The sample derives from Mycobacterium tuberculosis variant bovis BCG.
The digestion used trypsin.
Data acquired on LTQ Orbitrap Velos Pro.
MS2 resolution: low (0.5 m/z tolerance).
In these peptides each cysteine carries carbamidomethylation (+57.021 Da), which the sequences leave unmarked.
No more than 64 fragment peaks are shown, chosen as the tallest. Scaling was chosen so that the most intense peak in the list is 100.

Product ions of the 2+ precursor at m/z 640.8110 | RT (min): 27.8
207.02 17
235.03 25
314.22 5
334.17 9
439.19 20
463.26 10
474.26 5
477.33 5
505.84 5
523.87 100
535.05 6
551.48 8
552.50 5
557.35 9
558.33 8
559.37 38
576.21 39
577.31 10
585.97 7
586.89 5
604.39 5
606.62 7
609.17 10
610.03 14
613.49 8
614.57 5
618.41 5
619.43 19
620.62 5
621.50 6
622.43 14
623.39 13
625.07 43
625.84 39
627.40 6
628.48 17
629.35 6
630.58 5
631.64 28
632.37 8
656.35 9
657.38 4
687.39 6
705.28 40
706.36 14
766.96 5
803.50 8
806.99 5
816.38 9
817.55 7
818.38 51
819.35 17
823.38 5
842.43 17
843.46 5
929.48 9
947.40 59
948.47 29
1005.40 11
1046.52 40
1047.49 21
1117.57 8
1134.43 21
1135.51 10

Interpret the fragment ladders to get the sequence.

The neutral mass calculated from the precursor m/z 640.8110 and charge 2+ is 1279.607 Da.

y series, C-terminal residue first, counted from water plus a proton (19.018):
y 439.19: +420.17 = unidentified residues
y 705.28: +266.09 = a gap that fits E + H (order open)
y 818.38: +113.10 = L/I
y 947.40: +129.02 = E
y 1046.52: +99.12 = V
y 1117.57: +71.05 = A
How far from the last y ion to MH+? 163.04 = Y

We read the b series from the N-terminus, starting from a proton (1.007):
b2 235.03: +234.02 = a gap that fits A + Y, or F + S, or H + P, or M(+15.99) + S (order open)
b3 334.17: +99.14 = V
b4 463.26: +129.09 = E
b 842.43: +379.17 = unidentified residues
b 1005.40: +162.97 = Y
b 1134.43: +129.03 = E
Delta mass, final b ion to full peptide (MH+ minus water): 128.17 = K/Q

Combined: YAVEL<gap 266.09>YE(K/Q). These steps give only the mass of each gap. L is written for L/I.

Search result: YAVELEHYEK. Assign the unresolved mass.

Gap 266.09 -> EH (266.102)
Calculated mass 1279.608 Da; observed 1279.607 Da.

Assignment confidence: very strong
Annotated peaks:
439.19	y3
705.28	y5
818.38	y6
947.40	y7
474.26	y7++
1046.52	y8
523.87	y8++
1117.57	y9
559.37	y9++
235.03	b2
334.17	b3
463.26	b4
842.43	b7
1005.40	b8
1134.43	b9
929.48	y7-H2O
207.02	a2
576.21	y4 or b5
631.64	precursor-H2O++
706.36	y5 isotope
819.35	y6 isotope
843.46	b7 isotope
948.47	y7 isotope
1047.49	y8 isotope
1135.51	b9 isotope